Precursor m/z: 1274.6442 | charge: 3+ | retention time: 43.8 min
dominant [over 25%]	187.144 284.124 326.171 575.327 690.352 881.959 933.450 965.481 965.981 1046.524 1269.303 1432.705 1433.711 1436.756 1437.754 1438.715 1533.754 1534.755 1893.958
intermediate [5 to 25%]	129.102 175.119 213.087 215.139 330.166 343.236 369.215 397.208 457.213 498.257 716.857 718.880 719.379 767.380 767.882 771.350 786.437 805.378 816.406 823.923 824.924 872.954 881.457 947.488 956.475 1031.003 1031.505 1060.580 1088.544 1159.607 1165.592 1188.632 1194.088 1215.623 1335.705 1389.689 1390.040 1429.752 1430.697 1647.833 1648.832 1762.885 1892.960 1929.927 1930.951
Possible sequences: {"TLDLSFNRIQFTPDLMPADITGTDIIQDDSAGGKR": "99%"}
Modifications: none
Formula: C165H265N45O57S
Error: +4.3 ppm
Cleavages seen: 19 of 34
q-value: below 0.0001
From protein: ATPase associated with various cellular activities AAA_3 (Amuc_2119, B2UPQ0)
Location: 74-108
Protein's organism: Akkermansia muciniphila
Precursor neutral mass: 3820.911 Da
Marked peaks: {"y1": 175.12, "y6": 575.33, "y7": 690.35, "y8": 805.38, "y10": 1046.52, "y11": 1159.61, "y14": 1432.71, "y14 2+": 716.86, "y15": 1533.75, "y15 2+": 767.38, "y16 2+": 823.92, "y19 2+": 965.48, "y20 2+": 1031.00, "b2": 215.14, "b3": 330.17, "b8": 947.49, "b9": 1060.58, "b10": 1188.63, "b11": 1335.71, "b12": 1436.76, "b12 2+": 718.88, "b14": 1648.83, "b14 2+": 824.92, "b15 2+": 881.46, "b16": 1892.96, "b19 2+": 1088.54, "y19-H2O 2+": 956.48, "b14-NH3 2+": 816.41, "b15-NH3 2+": 872.95, "a2": 187.14, "internal PD": 213.09, "internal PAD": 284.12, "internal PDL": 326.17, "internal PADI": 397.21, "internal PDLM": 457.21, "internal PADIT": 498.26, "b12 2+ 13C": 719.38, "y15 2+ 13C": 767.88, "b15 2+ 13C": 881.96, "y19 2+ 13C": 965.98, "y20 2+ 13C": 1031.51, "y14 13C": 1433.71, "b12 13C": 1437.75, "y15 13C": 1534.76, "b16 13C": 1893.96}

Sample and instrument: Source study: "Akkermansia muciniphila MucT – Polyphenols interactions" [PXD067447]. Sample organism: Akkermansia muciniphila ATCC BAA-835. Sample conditions: strain: MucT (ATCC BAA-835); material: cells; medium: basal medium; treatment: vehicle control; time: 21 h. The proteins were cleaved with trypsin. Tandem mass spectra were obtained on Orbitrap Exploris 480 by means of HCD fragmentation.